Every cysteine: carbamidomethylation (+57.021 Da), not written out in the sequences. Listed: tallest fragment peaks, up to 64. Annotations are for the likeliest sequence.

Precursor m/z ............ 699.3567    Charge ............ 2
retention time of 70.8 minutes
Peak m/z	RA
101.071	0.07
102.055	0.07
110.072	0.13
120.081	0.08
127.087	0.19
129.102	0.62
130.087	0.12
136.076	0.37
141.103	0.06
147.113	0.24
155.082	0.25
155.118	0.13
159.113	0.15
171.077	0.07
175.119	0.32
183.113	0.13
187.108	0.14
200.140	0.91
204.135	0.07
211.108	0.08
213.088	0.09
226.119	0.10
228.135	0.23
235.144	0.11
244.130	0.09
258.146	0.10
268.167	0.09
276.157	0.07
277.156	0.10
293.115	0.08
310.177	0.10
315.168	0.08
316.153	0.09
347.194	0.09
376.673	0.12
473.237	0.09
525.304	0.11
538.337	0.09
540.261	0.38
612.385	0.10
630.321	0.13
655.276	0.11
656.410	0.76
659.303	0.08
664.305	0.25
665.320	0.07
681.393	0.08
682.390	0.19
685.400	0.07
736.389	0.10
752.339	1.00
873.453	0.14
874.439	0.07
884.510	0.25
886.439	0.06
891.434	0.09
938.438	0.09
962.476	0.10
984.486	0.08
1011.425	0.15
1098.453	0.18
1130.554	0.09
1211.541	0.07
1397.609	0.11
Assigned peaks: no ion series assigned
Proposed sequence: no reliable match
Precursor neutral mass: 1396.699 Da

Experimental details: organism=Dreissena rostriformis bugensis. Digestive gland lysed in urea/thiourea/CHAPS buffer, sonicated, reduced, alkylated and trypsin-digested in solution; nano-LC on PepMap C18 (50 cm) with 170 min gradient; Q Exactive HF-X data-dependent acquisition, top 15. Sample conditions: material: digestive gland. Protease for the digest: trypsin. The data come from Q Exactive HF-X.